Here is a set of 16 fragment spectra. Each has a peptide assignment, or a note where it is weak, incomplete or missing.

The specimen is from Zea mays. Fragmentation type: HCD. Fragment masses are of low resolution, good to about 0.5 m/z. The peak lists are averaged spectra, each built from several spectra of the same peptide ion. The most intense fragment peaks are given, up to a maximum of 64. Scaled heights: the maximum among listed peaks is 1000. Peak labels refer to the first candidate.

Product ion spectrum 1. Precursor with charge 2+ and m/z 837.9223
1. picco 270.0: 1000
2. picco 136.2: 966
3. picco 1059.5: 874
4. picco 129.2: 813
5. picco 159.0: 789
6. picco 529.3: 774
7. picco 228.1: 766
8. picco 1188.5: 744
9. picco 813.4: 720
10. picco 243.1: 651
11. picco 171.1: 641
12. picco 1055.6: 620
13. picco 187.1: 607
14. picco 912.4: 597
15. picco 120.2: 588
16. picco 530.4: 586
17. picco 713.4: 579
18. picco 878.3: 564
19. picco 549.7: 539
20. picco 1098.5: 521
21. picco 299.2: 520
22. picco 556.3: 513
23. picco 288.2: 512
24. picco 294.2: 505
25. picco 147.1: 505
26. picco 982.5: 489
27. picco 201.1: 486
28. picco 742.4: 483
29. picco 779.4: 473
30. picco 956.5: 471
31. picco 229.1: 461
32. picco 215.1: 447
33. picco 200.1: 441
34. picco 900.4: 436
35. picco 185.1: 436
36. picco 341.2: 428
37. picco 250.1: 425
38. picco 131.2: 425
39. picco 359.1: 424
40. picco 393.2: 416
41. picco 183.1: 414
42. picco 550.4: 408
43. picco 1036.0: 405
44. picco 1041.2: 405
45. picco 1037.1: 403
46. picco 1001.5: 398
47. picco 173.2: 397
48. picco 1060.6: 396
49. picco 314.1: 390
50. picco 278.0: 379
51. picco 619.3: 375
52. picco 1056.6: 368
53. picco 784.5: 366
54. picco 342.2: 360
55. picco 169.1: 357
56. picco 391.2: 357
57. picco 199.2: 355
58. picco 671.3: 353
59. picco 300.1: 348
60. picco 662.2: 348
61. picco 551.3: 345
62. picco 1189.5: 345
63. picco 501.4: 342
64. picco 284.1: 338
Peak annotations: 147.1 y1 +K, 294.2 y2 +F, 393.2 y3 +V, 556.3 y4 +Y, 671.3 y5 +D, 742.4 y6 +A, 813.4 y7 +A, 912.4 y8 +V, 1059.5 y9 +F, 1188.5 y10 +E, 288.2 b3 +TSV, 359.1 b4 +A, 171.1 b2-H2O, 341.2 b4-H2O, 136.2 imm(Y), 1060.6 y9 13C, 1189.5 y10 13C
Interpretation: TSVAQEFVAADYVFK [99%]

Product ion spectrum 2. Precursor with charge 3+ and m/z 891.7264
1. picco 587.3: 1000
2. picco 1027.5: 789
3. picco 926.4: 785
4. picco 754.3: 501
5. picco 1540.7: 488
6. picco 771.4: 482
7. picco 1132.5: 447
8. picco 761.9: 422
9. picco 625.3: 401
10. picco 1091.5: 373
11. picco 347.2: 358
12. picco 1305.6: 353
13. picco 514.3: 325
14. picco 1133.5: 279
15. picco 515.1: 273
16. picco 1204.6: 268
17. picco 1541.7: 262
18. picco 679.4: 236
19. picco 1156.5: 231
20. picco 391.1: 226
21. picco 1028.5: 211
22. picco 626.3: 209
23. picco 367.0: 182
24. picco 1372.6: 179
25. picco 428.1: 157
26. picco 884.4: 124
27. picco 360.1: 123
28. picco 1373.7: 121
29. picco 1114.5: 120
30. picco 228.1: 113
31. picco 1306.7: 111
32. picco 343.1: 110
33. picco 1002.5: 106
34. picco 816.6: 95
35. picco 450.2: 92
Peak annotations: 347.2 y3 +ATR, 625.3 y5 +YD, 754.3 y6 +E, 926.4 y8 +TA, 1027.5 y9 +T, 514.3 y9^2, 1156.5 y10 +E, 1372.6 y12 +SE, 1540.7 y14 +PA, 884.4 y16^2 +NI, 360.1 b3 +TEE, 761.9 y14-H2O^2, 343.1 b3-NH3, 1002.5 b9-H2O, 626.3 y5 13C, 1028.5 y9 13C, 1373.7 y12 13C, 1541.7 y14 13C
Interpretation: TEETTQQ[Deamidated]SNIPASEETTAEYDATR [40%]; or TEETTQ[Deamidated]QSNIPASEETTAEYDATR [35%]; or TEETTQQSN[Deamidated]IPASEETTAEYDATR [10%]
The peaks do not settle the modification site.

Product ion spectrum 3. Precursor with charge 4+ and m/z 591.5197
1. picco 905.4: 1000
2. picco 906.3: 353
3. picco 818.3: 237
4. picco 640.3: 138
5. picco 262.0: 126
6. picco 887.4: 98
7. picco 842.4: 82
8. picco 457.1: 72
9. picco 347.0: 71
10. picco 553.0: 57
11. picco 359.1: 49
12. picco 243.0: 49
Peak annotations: 640.3 y5, 842.4 y7 +SD, 887.4 b9
Interpretation: TPTTANPGM[Oxidation]DYPSGDSDHISKR [60%]

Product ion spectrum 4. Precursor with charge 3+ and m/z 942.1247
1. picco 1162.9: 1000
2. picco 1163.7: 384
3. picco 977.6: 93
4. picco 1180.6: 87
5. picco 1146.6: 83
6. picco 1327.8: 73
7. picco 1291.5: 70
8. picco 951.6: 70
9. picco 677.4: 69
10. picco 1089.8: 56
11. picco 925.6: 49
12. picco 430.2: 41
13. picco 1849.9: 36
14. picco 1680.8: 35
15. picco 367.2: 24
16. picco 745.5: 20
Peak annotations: 977.6 y11, 951.6 y19^2, 1162.9 y23^2, 1291.5 y26^2 +GEA, 430.2 b5
Interpretation: TAAGEAPPVEQRDEVEPASAAASN[Deamidated]GTAVK [60%]

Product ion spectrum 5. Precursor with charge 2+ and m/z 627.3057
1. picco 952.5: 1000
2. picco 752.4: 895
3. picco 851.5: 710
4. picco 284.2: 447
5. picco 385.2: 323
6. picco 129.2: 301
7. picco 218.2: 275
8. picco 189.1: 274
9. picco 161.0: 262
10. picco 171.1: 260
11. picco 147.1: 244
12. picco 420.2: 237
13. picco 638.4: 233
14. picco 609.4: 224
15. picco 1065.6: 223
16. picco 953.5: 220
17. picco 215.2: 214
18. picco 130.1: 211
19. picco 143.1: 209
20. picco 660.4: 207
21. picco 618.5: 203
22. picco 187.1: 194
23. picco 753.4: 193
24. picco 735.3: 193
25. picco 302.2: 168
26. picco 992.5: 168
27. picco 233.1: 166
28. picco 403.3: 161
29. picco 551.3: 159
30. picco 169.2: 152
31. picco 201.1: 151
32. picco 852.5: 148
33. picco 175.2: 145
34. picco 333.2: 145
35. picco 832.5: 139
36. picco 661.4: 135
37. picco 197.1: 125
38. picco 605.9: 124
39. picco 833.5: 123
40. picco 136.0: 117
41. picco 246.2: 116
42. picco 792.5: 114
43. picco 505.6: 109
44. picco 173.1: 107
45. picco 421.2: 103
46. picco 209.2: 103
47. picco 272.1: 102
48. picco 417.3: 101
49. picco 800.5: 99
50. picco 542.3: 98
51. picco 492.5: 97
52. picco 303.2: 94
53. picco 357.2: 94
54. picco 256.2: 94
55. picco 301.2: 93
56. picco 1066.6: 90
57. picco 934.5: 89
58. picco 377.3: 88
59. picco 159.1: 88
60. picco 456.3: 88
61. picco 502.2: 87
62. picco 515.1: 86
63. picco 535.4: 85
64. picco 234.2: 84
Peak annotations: 147.1 y1 +K, 218.2 y2 +A, 333.2 y3 +D, 420.2 y4 +S, 551.3 y5 +M, 638.4 y6 +S, 752.4 y7 +N, 851.5 y8 +V, 952.5 y9 +T, 1065.6 y10 +L, 189.1 b2 +ST, 302.2 b3 +L, 403.3 b4 +T, 129.2 y1-H2O, 735.3 y7-NH3, 171.1 b2-H2O, 284.2 b3-H2O, 385.2 b4-H2O, 618.5 parent-H2O^2, 753.4 y7 13C, 852.5 y8 13C, 953.5 y9 13C, 1066.6 y10 13C
Interpretation: STLTVNSMSDAK [99%]

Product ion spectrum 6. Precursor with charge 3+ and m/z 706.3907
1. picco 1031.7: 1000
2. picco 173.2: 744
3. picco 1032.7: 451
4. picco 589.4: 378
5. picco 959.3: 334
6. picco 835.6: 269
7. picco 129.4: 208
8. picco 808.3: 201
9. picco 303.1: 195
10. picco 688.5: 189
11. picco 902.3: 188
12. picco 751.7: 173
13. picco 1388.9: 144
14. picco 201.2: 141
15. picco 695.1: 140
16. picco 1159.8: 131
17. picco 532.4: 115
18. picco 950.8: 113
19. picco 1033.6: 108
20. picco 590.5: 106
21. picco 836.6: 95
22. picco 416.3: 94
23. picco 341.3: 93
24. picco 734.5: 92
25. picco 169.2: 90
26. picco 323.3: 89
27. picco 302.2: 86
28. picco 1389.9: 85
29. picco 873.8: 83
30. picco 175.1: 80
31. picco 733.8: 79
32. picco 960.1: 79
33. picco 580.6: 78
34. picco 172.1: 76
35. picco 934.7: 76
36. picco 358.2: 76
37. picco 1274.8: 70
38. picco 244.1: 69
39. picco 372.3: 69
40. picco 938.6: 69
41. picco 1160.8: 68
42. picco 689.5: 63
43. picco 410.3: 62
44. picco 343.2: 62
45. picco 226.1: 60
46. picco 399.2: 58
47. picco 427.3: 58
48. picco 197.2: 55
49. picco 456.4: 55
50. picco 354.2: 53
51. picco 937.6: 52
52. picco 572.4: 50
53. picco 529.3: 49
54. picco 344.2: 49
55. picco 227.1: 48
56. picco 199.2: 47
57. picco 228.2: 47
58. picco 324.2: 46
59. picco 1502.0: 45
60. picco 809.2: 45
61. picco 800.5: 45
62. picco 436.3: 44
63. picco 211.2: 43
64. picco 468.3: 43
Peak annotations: 175.1 y1 +R, 532.4 y4 +PFL, 589.4 y5 +G, 688.5 y6 +V, 835.6 y7 +F, 934.7 y8 +V, 1031.7 y9 +P, 1159.8 y10 +K, 580.6 y10^2, 1274.8 y11 +D, 1388.9 y12 +N, 695.1 y12^2, 1502.0 y13 +I, 751.7 y13^2, 808.3 y14^2 +L, 873.8 y15^2 +M, 902.3 y16^2 +G, 959.3 y17^2 +N, 201.2 b2 +SL, 372.3 b4 +NG, 572.4 y5-NH3, 354.2 b4-H2O, 173.2 a2, 590.5 y5 13C, 689.5 y6 13C, 836.6 y7 13C, 1032.7 y9 13C, 1160.8 y10 13C, 1389.9 y12 13C
Interpretation: SLNGMLINDKPVFVGPFLR [99%]

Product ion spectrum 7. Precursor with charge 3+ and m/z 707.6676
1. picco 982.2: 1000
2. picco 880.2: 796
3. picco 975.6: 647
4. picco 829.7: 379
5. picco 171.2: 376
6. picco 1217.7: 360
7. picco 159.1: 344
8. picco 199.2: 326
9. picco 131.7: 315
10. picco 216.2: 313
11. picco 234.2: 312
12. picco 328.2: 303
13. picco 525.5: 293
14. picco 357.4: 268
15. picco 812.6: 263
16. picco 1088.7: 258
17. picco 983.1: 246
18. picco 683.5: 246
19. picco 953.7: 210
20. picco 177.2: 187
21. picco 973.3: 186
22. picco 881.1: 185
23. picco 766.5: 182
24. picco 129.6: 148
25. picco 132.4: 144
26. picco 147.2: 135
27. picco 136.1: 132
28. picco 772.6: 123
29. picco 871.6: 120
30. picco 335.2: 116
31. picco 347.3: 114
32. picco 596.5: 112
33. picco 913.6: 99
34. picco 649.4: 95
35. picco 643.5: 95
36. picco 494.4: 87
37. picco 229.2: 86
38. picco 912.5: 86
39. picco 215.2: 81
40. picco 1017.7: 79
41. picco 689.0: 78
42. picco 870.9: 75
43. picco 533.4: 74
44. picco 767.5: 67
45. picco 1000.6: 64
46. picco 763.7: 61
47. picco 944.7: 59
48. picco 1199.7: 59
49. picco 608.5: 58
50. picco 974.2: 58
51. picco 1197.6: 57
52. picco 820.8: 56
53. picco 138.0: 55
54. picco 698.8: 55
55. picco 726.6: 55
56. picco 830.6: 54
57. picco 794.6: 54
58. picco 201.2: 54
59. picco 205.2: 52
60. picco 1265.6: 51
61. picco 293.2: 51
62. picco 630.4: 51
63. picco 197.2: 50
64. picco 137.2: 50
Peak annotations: 147.2 y1 +K, 234.2 y2 +S, 347.3 y3 +L, 494.4 y4 +F, 608.5 y5 +N, 766.5 y7 +GT, 913.6 y8 +F, 1000.6 y9 +S, 643.5 y11^2 +RE, 772.6 y13^2 +EE, 829.7 y14^2 +N, 880.2 y15^2 +T, 953.7 y16^2 +F, 982.2 y17^2 +G, 1017.7 y18^2 +A, 159.1 b2 +SA, 216.2 b3 +G, 763.7 y13-H2O^2, 973.3 y17-H2O^2, 335.2 a4, 767.5 y7 13C
Interpretation: SAGFTNEERESFGTNFLSK [99%]

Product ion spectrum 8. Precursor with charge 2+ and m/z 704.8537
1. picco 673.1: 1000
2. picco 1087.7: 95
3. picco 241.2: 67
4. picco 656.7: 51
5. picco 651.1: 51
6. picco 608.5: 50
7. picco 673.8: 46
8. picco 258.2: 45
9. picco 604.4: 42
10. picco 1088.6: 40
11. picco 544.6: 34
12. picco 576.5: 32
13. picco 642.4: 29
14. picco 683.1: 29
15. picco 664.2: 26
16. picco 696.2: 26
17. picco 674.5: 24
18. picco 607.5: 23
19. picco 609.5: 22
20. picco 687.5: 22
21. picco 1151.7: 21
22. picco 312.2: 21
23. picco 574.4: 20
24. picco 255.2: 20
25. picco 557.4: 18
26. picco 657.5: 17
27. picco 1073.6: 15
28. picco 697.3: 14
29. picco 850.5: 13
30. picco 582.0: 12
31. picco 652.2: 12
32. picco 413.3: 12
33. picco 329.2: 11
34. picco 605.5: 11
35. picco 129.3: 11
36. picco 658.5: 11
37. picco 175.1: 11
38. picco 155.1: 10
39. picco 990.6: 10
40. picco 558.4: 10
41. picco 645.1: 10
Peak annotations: 574.4 y6, 687.5 y7 +I, 1151.7 y11, 576.5 y11^2, 258.2 b2 +TR, 312.2 y3-NH3, 241.2 b2-NH3, 696.2 parent-H2O^2
Interpretation: TRPGM[Oxidation]YIGSTGPR [99%]

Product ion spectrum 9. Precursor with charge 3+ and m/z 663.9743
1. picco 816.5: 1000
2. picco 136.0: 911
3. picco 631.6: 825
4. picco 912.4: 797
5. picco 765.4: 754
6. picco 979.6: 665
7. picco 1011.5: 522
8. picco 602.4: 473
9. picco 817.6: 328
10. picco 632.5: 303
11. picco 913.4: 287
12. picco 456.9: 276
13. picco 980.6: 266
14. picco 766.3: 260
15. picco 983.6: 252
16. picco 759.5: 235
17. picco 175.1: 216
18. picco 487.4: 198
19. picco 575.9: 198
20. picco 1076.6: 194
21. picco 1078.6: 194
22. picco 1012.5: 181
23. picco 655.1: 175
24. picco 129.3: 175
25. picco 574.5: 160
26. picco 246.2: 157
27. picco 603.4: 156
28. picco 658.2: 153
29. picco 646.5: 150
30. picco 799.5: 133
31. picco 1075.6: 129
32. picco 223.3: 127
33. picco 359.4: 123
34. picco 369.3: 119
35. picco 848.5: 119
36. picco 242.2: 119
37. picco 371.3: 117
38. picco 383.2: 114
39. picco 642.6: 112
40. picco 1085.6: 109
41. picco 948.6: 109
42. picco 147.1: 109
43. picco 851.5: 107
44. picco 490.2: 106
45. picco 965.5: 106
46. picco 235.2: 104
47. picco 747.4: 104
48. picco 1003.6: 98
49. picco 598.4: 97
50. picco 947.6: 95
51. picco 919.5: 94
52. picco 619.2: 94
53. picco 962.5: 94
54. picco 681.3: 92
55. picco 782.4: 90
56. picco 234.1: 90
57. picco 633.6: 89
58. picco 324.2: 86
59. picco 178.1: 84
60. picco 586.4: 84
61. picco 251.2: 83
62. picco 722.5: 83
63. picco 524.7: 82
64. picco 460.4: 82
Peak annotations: 175.1 y1 +R, 246.2 y2 +A, 359.4 y3 +I, 574.5 y5 +SQ, 631.6 y6 +G, 759.5 y7 +Q, 816.5 y8 +G, 979.6 y9 +Y, 1078.6 y10 +V, 602.4 b6, 765.4 b7 +Y, 912.4 b8 +M[Oxidation], 456.9 b8^2, 1011.5 b9 +V, 799.5 y8-NH3, 962.5 y9-NH3, 747.4 b7-H2O, 487.4 y4 or b5, 658.2 parent-H2O^3, 603.4 b6 13C, 632.5 y6 13C, 766.3 b7 13C, 817.6 y8 13C, 913.4 b8 13C, 980.6 y9 13C, 1012.5 b9 13C
Interpretation: RGTGDDYM[Oxidation]VYGQGSQIAR [99%]

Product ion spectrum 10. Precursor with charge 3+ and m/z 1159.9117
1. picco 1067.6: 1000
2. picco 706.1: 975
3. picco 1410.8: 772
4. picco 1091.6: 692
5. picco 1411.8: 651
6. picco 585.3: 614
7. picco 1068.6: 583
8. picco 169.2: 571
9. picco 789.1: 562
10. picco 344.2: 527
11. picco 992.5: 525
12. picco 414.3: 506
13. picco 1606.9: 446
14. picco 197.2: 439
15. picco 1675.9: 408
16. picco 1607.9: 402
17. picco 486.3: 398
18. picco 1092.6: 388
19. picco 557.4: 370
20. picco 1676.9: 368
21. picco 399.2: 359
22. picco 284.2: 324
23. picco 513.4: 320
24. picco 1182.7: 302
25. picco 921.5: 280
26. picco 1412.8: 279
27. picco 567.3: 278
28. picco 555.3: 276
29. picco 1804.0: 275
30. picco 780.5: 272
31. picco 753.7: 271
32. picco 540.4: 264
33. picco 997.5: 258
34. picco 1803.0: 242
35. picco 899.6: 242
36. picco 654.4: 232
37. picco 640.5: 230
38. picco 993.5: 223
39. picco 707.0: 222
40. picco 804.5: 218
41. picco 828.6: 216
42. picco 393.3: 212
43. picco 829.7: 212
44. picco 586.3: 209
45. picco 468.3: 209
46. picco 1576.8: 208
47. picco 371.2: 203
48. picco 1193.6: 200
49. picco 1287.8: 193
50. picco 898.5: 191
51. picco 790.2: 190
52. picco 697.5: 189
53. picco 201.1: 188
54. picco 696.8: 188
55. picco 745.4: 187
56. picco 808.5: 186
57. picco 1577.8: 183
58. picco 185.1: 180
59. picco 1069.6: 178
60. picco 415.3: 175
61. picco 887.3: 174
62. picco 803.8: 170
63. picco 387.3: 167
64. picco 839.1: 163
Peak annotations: 414.3 y4, 513.4 y5 +V, 828.6 y8 +AED, 899.6 y9 +A, 1067.6 y11 +PA, 1182.7 y12 +D, 1410.8 y14 +PM, 706.1 y14^2, 1606.9 y16 +PV, 1803.0 y18 +PV, 808.5 y24^3, 185.1 b2 +SP, 371.2 b4 +AD, 486.3 b5 +D, 585.3 b6 +V, 399.2 b8^2 +PD, 640.5 b13^2, 753.7 b15^2 +LL, 1576.8 b16 +A, 789.1 b16^2, 1675.9 b17 +V, 887.3 b18^2 +P, 201.1 y2-NH3, 468.3 b5-H2O, 567.3 b6-H2O, 654.4 a7, 415.3 y4 13C, 586.3 b6 13C, 1068.6 y11 13C, 1411.8 y14 13C, 1577.8 b16 13C, 1607.9 y16 13C, 1676.9 b17 13C, 1804.0 y18 13C
Interpretation: SPADDVPDGNSSHLLAVPVPVPMDPAAAEDVPVAK [99%]

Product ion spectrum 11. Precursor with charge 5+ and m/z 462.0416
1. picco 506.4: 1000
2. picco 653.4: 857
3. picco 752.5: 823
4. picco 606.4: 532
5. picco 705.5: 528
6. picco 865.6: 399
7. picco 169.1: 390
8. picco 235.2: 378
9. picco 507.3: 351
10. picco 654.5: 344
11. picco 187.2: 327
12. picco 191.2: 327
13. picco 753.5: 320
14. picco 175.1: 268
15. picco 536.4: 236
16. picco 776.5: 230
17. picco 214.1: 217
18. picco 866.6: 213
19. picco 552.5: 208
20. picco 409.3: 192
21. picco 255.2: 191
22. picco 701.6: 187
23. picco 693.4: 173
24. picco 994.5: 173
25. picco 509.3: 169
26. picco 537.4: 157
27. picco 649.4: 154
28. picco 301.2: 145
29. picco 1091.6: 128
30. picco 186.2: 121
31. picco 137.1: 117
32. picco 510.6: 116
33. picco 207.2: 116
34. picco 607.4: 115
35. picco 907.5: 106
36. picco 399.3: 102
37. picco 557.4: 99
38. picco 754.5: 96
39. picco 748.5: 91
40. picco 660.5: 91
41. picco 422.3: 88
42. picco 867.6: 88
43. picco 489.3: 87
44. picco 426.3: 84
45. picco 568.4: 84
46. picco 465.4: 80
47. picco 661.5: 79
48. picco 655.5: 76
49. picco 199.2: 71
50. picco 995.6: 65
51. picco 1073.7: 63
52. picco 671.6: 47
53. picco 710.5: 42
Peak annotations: 175.1 y1 +R, 409.3 y3 +HP, 506.4 y4 +P, 653.4 y5 +F, 752.5 y6 +V, 865.6 y7 +L, 1073.7 y9 +AH, 214.1 b2 +VN, 255.2 y2-NH3, 489.3 y4-NH3, 186.2 a2, 507.3 y4 13C, 654.5 y5 13C, 753.5 y6 13C, 866.6 y7 13C
Interpretation: VNPSSGNLHPTEAHLVFPHPR [90%]

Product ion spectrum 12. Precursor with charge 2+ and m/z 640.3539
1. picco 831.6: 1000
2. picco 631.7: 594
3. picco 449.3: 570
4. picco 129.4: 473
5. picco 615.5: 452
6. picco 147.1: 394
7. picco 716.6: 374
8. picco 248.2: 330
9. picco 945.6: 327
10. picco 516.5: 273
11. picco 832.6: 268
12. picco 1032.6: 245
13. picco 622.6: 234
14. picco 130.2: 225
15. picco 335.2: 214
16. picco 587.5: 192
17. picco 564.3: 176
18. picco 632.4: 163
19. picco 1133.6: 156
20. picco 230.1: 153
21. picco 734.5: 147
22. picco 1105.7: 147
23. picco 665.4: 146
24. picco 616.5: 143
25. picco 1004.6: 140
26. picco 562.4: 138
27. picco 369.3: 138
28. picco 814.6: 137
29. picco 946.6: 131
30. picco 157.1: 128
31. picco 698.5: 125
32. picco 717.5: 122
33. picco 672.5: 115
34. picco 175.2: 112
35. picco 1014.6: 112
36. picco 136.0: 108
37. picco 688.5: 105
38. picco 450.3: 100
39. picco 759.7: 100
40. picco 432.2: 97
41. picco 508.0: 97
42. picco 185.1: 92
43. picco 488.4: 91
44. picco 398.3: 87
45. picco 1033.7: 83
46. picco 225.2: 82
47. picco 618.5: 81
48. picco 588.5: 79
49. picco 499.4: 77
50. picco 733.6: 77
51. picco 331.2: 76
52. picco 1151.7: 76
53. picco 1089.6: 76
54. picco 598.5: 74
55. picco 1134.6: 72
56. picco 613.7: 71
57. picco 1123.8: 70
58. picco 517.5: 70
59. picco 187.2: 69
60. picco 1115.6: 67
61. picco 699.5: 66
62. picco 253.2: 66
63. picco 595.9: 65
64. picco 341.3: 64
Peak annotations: 147.1 y1 +K, 248.2 y2 +T, 335.2 y3 +S, 449.3 y4 +N, 564.3 y5 +N[Deamidated], 665.4 y6 +T, 1123.8 y10, 562.4 y10^2, 369.3 b3 +RLV, 516.5 b4 +F, 615.5 b5 +V, 716.6 b6 +T, 831.6 b7 +N[Deamidated], 945.6 b8 +N, 1032.6 b9 +S, 1133.6 b10 +T, 432.2 y4-NH3, 253.2 b2-NH3, 499.4 b4-NH3, 598.5 b5-NH3, 698.5 b6-H2O, 814.6 b7-NH3, 1014.6 b9-H2O, 1115.6 b10-H2O, 341.3 a3, 488.4 a4, 587.5 a5, 688.5 a6, 1004.6 a9, 129.4 a1 or y1-H2O, 1105.7 y10-H2O or a10, 631.7 parent-H2O^2, 450.3 y4 13C, 517.5 b4 13C, 616.5 b5 13C, 717.5 b6 13C, 832.6 b7 13C, 946.6 b8 13C, 1033.7 b9 13C, 1134.6 b10 13C
Interpretation: RLVFVTN[Deamidated]NSTK [98%]

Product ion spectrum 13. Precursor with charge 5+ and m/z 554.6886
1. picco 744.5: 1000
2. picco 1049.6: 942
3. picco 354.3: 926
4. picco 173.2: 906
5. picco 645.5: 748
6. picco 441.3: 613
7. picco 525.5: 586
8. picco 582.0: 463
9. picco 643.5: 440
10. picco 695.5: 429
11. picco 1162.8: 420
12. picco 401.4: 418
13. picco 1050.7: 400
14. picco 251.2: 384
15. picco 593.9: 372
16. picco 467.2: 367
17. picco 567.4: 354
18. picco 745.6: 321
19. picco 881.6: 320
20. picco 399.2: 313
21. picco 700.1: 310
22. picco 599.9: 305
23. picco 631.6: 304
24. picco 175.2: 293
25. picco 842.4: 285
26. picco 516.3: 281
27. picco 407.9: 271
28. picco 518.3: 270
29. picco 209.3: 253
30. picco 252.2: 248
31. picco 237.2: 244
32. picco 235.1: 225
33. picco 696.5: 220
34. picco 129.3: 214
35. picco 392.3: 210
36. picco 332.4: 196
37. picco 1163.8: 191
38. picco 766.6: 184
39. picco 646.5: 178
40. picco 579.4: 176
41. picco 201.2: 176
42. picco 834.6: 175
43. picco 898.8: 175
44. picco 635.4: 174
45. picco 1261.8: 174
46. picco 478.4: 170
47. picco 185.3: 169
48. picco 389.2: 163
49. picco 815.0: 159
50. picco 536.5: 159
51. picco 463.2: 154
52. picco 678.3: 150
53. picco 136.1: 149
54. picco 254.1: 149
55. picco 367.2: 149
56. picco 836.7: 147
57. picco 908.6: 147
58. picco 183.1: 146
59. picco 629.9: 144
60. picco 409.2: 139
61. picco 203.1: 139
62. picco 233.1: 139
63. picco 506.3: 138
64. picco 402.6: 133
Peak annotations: 175.2 y1 +R, 401.4 y3 +LL, 516.3 y4 +D, 645.5 y5 +E, 744.5 y6 +V, 881.6 y7 +H, 441.3 y7^2, 1049.6 y9 +PA, 525.5 y9^2, 1162.8 y10 +L, 582.0 y10^2, 1261.8 y11 +V, 631.6 y11^2, 700.1 y12^2 +H, 467.2 y12^3, 834.6 y15^2 +GVL, 599.9 y16^3 +E, 643.5 y17^3 +M, 201.2 b2 +SL, 567.4 b5 +NHD, 695.5 b6 +Q, 842.4 b7 +F, 629.9 b11^2, 183.1 b2-H2O, 678.3 b6-NH3, 173.2 a2, 402.6 y3 13C, 646.5 y5 13C, 696.5 b6 13C, 745.6 y6 13C, 1050.7 y9 13C, 1163.8 y10 13C
Interpretation: SLNHDQFMEGVLHVLPAHVEDLLR [99%]

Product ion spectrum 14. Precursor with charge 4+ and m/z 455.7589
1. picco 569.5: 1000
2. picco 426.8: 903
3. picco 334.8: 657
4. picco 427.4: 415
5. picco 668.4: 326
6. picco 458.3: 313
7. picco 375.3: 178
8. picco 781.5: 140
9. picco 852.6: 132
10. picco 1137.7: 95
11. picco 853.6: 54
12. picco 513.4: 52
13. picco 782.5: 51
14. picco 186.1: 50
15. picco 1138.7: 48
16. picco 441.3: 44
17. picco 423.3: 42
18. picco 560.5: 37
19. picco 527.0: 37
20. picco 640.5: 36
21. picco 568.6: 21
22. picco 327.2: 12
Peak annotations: 668.4 b6, 334.8 b6^2, 781.5 b7 +L, 852.6 b8 +A, 426.8 b8^2, 1137.7 b11 +VEG, 569.5 b11^2, 513.4 b5-H2O, 560.5 b11-H2O^2, 640.5 a6, 782.5 b7 13C, 853.6 b8 13C, 1138.7 b11 13C
Interpretation: RSSVTHLAVEGILPGQR [90%]

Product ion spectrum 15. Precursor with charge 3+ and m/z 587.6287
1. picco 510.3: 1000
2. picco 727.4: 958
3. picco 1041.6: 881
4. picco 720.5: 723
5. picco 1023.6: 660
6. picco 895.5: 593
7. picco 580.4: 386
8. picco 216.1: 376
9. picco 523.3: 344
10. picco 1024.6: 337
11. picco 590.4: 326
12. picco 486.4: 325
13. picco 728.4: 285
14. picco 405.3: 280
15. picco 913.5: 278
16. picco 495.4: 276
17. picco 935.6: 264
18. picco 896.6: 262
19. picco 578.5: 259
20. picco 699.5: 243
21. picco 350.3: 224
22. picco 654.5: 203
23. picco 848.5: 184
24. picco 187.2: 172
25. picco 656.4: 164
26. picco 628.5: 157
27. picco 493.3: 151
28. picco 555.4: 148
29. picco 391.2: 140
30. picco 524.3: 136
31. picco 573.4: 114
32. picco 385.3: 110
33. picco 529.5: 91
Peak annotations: 510.3 y4, 720.5 y6 +LP, 848.5 y7 +Q, 935.6 y8 +S, 523.3 b5, 580.4 b6 +G, 727.4 b7 +F, 913.5 b9 +VS, 1041.6 b10 +Q, 493.3 y4-NH3, 590.4 y5-NH3, 895.5 b9-H2O, 1023.6 b10-H2O, 495.4 a5, 699.5 a7, 524.3 b5 13C, 728.4 b7 13C, 896.6 b9-H2O 13C, 1024.6 b10-H2O 13C
Interpretation: TANVHGFVSQLPDGYR [90%]

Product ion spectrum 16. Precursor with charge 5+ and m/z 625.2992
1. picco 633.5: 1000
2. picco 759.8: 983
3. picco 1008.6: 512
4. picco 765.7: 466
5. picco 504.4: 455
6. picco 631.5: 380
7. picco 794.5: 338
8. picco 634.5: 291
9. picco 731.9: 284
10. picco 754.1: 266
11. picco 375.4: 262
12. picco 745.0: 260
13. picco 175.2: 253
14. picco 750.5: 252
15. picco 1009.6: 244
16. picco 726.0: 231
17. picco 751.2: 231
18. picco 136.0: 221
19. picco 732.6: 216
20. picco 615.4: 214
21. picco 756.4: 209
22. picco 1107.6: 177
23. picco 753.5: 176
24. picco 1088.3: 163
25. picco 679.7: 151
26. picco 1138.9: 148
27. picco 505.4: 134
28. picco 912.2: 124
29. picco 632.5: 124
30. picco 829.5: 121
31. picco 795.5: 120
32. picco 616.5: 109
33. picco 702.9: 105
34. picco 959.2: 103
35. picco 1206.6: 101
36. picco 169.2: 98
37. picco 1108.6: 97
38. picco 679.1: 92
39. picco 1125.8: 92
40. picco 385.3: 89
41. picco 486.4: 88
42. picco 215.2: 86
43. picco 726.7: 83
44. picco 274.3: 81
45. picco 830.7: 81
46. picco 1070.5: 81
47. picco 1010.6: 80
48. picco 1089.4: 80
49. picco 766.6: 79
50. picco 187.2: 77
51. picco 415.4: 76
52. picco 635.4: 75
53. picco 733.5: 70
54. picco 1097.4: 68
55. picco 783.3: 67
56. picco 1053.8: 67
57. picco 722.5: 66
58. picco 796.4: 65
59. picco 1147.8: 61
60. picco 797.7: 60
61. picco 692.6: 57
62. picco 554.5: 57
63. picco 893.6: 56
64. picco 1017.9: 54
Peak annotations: 175.2 y1 +R, 274.3 y2 +V, 375.4 y3 +T, 504.4 y4 +E, 633.5 y5 +E, 732.6 y6 +V, 829.5 y7 +P, 415.4 y7^2, 797.7 y14^2, 959.2 y16^2 +YC[Carbamidomethyl], 385.3 b3 +RLD, 631.5 b5 +MD, 794.5 b6 +Y, 893.6 b7 +V, 1107.6 b9 +DV, 554.5 b9^2, 1206.6 b10 +V, 912.2 b14^2, 1053.8 b17^2 +PDA, 702.9 b17^3, 1097.4 b18^2 +S, 731.9 b18^3, 1147.8 b19^2 +T, 615.4 y5-H2O, 1088.3 b18-H2O^2, 1138.9 b19-H2O^2, 486.4 y4-H2O or y13^3, 765.7 b12^2 or b19^3, 1008.6 b8 or y17^2, 505.4 y4 13C, 616.5 y5-H2O 13C, 632.5 b5 13C, 634.5 y5 13C, 733.5 y6 13C, 795.5 b6 13C, 830.7 y7 13C, 1108.6 b9 13C
Interpretation: RLDMDYVDVVYC[Carbamidomethyl]HRPDASTPVEETVR [99%]